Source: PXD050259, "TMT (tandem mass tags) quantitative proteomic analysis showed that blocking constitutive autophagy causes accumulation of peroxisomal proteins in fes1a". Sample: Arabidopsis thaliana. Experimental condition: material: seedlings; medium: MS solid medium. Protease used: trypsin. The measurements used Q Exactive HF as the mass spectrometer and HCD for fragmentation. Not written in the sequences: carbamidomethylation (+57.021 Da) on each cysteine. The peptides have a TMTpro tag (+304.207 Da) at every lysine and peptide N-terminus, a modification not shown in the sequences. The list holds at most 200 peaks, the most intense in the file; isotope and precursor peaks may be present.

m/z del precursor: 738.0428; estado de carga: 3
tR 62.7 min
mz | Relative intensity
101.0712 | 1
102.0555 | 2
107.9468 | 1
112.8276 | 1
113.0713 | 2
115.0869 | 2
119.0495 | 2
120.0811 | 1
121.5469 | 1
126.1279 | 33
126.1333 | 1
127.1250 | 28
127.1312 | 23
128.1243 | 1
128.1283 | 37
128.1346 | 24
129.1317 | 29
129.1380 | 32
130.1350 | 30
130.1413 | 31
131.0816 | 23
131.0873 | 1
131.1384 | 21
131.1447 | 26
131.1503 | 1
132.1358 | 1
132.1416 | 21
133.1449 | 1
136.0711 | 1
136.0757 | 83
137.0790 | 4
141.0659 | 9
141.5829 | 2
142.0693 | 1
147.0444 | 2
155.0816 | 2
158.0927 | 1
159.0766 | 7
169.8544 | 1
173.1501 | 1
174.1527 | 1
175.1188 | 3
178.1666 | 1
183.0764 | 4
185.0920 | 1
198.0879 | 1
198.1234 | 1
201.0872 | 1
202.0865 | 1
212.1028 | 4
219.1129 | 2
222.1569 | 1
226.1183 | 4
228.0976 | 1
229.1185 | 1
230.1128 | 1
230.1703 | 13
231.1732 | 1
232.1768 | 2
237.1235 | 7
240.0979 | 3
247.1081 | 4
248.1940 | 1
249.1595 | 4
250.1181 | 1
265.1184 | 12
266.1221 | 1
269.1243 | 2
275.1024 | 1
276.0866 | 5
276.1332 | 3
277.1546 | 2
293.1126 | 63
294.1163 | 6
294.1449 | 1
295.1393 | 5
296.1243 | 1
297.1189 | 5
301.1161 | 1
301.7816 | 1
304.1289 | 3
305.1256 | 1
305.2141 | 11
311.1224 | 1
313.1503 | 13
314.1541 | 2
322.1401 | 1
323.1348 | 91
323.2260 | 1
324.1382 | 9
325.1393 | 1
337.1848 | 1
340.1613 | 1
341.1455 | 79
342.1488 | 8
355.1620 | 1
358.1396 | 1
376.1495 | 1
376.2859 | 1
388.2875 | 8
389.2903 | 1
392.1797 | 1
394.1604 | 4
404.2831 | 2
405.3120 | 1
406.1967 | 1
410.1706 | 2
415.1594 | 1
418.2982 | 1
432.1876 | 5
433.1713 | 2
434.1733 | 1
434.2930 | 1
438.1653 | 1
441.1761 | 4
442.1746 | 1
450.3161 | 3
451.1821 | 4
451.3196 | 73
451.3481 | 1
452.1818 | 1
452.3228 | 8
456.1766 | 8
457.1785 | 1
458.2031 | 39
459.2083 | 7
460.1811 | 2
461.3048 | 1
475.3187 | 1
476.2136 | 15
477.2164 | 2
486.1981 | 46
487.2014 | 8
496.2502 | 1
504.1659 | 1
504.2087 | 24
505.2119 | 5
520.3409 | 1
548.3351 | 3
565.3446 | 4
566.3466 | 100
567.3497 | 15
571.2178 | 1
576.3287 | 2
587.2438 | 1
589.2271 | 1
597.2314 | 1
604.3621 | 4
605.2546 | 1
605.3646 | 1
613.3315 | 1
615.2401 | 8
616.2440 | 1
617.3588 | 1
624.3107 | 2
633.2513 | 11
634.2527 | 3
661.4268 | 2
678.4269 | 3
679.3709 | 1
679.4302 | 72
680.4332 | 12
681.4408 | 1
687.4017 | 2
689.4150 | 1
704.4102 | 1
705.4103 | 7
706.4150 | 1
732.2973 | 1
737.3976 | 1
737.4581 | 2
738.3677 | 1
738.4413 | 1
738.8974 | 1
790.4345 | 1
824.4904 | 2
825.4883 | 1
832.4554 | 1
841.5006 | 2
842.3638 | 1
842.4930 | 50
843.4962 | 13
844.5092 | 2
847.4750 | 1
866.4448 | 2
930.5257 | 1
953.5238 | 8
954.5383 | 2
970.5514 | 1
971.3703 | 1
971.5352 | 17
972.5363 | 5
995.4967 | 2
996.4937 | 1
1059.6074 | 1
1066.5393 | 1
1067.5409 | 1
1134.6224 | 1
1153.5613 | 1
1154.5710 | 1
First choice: VAETPQESAEEIQSYAR (90%)
Mods: only the fixed ones | Chemical formula: C88[13C]7H151N23[15N]2O35 | Calculated mass: 2211.0980 Da | Organism: Arabidopsis thaliana
Annotation:
ion	m/z
y1	175.1188
y4	496.2502
y5	624.3107
y7	866.4448
b1	404.2831
b2	475.3187
b3	604.3621
b4	705.4103
b6	930.5257
y1-NH3	158.0927
b4-H2O	687.4017
a1	376.2859
immonium Q	101.0712
immonium E	102.0555
immonium Y	136.0757
tag ion	305.2141
tag reporter	126.1279
tag reporter	126.1333
tag reporter	127.1250
tag reporter	127.1312
tag reporter	128.1243
tag reporter	128.1283
tag reporter	128.1346
tag reporter	129.1317
tag reporter	129.1380
tag reporter	130.1350
tag reporter	130.1413
tag reporter	131.1384
tag reporter	131.1447
tag reporter	131.1503
tag reporter	132.1358
tag reporter	132.1416
tag reporter	133.1449
immonium Y isotope	137.0790
b3 isotope	605.3646
b4 isotope	706.4150